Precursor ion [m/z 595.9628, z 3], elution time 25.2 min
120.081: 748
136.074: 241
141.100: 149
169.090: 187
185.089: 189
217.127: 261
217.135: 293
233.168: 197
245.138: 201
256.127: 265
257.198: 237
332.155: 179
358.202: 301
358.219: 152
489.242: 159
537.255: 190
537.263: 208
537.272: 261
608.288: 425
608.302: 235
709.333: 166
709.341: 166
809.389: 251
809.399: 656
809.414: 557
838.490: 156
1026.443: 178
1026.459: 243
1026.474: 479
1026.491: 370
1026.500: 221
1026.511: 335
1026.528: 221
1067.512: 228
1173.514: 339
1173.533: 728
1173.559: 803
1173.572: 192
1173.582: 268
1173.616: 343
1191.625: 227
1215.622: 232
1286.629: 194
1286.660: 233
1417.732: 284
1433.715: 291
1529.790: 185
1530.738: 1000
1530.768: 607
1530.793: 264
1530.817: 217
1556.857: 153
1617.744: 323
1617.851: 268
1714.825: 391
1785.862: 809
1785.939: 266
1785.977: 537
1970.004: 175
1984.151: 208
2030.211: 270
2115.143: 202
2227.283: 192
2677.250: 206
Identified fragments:
ion	m/z
y4	537.26
y5 +A	608.30
y6 +T	709.34
y9 +SET	1026.47
y10 +F	1173.53
y11 +L	1286.63
y12 +F	1433.72
y13 +P	1530.74
y14 +S	1617.74
y14++	809.39
y15 +P	1714.83
b3 +APS	256.13
a2	141.10
parent	1785.86
internal SPF	332.16
immonium F	120.08
Possible sequences: {"APSPFLFSETTAMKCR": 0.99}
PTMs: none | Formula: C79H124N20O23S2 | Calculated monoisotopic mass: 1784.8590 Da | Explained intensity: 33% | Backbone bonds with an ion: 10 of 15 | Protein match: Tumor necrosis factor alpha-induced protein 3 (TNFAIP3, P21580) | Taxon: Homo sapiens | Neutral mass: 1784.867 Da | Residues whose order the peaks leave open: S8-T10, M13-R16

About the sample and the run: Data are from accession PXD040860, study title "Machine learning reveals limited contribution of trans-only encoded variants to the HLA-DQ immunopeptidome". The sample comes from Homo sapiens. Data were acquired on peptides that had not been treated with a protease. Instrument for these spectra: TripleTOF 5600.